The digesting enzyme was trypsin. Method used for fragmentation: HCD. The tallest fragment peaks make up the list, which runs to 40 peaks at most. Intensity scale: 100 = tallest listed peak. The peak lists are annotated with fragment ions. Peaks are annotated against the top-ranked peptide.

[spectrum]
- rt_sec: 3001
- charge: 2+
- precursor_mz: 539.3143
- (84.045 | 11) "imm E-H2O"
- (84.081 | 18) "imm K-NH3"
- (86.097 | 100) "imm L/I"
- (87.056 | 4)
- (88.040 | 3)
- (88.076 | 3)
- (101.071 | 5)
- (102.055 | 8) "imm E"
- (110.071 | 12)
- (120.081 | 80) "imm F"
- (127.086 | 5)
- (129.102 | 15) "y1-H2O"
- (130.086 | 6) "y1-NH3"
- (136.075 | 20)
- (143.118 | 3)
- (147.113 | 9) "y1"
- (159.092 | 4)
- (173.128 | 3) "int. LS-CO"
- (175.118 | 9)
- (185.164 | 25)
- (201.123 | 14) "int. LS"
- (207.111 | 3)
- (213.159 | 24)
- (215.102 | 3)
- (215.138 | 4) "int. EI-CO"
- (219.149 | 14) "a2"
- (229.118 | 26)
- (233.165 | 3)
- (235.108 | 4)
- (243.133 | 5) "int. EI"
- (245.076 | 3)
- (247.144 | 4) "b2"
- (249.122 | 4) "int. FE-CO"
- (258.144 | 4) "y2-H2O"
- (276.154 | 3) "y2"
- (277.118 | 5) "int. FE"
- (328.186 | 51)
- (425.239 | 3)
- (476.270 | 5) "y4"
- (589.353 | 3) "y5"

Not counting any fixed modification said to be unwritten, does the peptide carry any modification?
No, none.

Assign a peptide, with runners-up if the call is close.
VFEILSIEK
Confidence in the match: 0.99
Other contenders: none